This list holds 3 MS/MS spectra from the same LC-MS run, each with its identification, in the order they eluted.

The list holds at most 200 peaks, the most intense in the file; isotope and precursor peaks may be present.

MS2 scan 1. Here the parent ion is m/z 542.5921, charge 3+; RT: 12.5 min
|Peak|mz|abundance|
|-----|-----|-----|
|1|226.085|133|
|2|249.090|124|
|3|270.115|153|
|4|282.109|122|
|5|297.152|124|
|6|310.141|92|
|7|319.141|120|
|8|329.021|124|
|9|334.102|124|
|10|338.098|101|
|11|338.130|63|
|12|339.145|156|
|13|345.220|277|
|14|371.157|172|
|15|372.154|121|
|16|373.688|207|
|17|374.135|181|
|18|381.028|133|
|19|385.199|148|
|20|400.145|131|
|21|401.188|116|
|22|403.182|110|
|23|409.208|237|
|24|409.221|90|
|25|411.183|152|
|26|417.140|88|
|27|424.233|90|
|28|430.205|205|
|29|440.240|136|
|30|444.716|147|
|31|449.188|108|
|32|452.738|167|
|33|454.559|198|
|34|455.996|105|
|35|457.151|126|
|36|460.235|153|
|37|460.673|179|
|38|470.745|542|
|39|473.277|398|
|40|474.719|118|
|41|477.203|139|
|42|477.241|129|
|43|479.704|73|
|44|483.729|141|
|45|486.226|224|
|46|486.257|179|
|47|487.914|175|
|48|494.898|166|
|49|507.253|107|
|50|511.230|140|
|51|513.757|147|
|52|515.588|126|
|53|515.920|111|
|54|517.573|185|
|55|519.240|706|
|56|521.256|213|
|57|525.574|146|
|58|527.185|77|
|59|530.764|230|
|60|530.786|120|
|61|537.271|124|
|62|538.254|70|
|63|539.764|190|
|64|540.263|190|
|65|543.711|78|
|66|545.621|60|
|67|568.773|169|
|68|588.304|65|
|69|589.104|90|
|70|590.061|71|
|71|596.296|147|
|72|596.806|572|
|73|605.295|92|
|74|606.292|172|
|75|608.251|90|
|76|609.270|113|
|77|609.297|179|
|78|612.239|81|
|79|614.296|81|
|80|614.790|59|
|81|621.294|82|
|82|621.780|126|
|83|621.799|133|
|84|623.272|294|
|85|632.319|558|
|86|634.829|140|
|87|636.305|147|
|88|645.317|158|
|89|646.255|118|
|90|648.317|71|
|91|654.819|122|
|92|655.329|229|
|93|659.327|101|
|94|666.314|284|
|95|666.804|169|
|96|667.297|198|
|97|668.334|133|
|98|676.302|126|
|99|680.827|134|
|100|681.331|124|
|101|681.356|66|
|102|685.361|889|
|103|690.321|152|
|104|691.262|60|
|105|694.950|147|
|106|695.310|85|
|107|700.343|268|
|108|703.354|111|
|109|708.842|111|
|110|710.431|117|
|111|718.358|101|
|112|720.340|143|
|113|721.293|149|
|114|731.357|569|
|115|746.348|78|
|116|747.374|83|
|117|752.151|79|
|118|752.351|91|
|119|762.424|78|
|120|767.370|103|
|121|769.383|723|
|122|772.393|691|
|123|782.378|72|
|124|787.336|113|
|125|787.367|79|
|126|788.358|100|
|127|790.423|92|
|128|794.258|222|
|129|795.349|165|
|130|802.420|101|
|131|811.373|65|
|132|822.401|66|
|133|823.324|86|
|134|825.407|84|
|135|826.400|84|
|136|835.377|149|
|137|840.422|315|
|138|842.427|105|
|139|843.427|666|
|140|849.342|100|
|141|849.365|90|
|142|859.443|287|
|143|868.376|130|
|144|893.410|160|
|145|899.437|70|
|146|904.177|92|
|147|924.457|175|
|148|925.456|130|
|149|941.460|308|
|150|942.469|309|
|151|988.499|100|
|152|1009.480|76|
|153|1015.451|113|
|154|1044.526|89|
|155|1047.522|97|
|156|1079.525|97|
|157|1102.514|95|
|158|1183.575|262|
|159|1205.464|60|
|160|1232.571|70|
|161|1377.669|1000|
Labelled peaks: [(249.090, "b2"), (371.157, "b4-CH4SO"), (385.199, "y6++"), (417.140, "b4-H2O"), (519.240, "y4"), (521.256, "prec-CH4SO+++"), (530.764, "y9-H2O++"), (539.764, "y9++"), (540.263, "y9++ 13C"), (621.294, "b6-CH4SO"), (632.319, "y5"), (645.317, "y11-NH3++"), (666.804, "b12-H2O++"), (667.297, "b6-H2O"), (680.827, "y12-NH3++"), (681.331, "y12-NH3++ 13C"), (752.351, "y6-NH3"), (769.383, "y6"), (822.401, "y7-H2O"), (840.422, "y7"), (924.457, "y8-NH3"), (925.456, "y8-NH3 13C"), (941.460, "y8"), (942.469, "y8 13C"), (1377.669, "y12")]
Putative IDs:
1. TM(+15.99)ADLHTAHLENEK: 0.99
Chemical formula: C67H108N20O25S; Explained intensity: 24%; Species: Bos taurus; Precursor neutral mass: 1624.754 Da

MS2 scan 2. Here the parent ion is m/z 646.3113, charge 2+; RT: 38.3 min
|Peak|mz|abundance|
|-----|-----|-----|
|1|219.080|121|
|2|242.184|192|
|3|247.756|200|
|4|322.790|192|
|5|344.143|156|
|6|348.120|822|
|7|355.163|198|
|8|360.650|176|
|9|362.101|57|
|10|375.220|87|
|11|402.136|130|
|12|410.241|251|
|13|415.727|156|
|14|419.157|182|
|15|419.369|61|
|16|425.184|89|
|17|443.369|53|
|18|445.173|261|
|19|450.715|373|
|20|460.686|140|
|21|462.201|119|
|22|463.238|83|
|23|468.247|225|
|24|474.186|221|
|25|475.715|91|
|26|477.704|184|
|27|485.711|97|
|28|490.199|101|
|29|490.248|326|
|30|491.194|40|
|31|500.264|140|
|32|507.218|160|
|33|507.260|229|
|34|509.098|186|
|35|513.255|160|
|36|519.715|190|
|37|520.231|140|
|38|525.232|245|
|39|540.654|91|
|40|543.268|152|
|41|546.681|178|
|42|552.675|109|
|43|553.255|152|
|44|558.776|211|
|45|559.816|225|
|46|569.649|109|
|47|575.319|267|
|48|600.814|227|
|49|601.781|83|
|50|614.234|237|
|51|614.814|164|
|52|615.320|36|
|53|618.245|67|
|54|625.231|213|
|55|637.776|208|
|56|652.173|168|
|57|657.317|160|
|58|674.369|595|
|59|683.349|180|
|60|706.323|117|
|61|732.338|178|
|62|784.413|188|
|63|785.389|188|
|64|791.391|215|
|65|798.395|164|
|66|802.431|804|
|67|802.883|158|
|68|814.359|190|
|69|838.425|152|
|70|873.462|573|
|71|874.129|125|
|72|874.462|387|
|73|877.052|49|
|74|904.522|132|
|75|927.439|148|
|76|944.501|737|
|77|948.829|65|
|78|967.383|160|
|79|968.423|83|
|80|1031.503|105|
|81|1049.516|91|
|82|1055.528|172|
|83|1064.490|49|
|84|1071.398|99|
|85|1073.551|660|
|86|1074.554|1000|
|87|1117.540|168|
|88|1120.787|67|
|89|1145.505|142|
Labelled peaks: [(219.080, "b2"), (242.184, "y2-H2O"), (344.143, "int DDL"), (348.120, "b3"), (375.220, "y3"), (419.157, "b4"), (462.201, "a5"), (490.199, "b5"), (490.248, "y4"), (543.268, "y5-H2O"), (601.781, "y11-H2O++"), (618.245, "b6"), (674.369, "y6"), (784.413, "y7-H2O"), (785.389, "y7-NH3"), (802.431, "y7"), (873.462, "y8"), (874.462, "y8 13C"), (944.501, "y9"), (968.423, "b10-CH4SO"), (1055.528, "y10-H2O"), (1073.551, "y10"), (1145.505, "b11")]
Putative IDs:
1. AM(+15.99)EAAQLADDLK: 0.99
Chemical formula: C53H90N14O21S; Explained intensity: 38%; Species: Bos taurus; Precursor neutral mass: 1290.608 Da

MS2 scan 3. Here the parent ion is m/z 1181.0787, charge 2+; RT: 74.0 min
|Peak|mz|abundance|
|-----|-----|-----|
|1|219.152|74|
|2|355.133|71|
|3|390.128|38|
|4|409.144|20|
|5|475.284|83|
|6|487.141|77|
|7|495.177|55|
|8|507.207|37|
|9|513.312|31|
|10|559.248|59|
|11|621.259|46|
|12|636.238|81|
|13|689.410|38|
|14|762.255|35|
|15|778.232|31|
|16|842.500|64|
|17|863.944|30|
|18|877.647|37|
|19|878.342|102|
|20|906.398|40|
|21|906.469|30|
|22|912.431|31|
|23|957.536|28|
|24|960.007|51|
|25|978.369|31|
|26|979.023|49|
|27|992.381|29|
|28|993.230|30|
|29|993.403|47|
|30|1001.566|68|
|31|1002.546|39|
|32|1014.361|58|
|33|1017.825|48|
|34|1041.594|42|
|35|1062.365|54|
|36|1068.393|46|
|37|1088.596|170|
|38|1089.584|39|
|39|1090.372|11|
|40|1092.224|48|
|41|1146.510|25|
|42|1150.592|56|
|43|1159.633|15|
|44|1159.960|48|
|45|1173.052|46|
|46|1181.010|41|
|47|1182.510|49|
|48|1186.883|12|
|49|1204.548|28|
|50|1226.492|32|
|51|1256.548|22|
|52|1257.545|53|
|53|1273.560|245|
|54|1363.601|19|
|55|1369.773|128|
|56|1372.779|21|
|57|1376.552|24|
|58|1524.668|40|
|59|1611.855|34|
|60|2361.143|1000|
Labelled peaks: [(390.128, "b3-H2O"), (475.284, "y5"), (507.207, "b4"), (636.238, "b5"), (689.410, "y7"), (878.342, "b7"), (992.381, "b8"), (1001.566, "y10"), (1088.596, "y11"), (1159.633, "y12"), (1256.548, "b11-NH3"), (1273.560, "b11"), (1369.773, "y14"), (1611.855, "y16"), (2361.143, "prec")]
Putative IDs:
1. DYEVENQNPLASPTNTLLGSAK: 0.90
Chemical formula: C101H161N27O38; Explained intensity: 53%; Species: Bos taurus; Precursor neutral mass: 2360.143 Da

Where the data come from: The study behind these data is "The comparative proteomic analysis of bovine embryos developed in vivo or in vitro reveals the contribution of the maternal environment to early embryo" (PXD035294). Organism(s): Bos taurus. The study compares the proteome of bovine embryos developed in vivo (recovered from superovulated, inseminated donors) with embryos produced in vitro, to assess the maternal contribution to early development. Pools of 4 grade-1 embryos at five stages (4-6 cell, 8-12 cell, morula, compact morula, blastocyst) were analysed by label-free quantitative nanoLC-MS/MS, with 3-4 pools per origin and stage. Conditions of this sample: material: pool of 4 embryos; time: 8-12 cell stage. The digesting enzyme was trypsin. Run on timsTOF.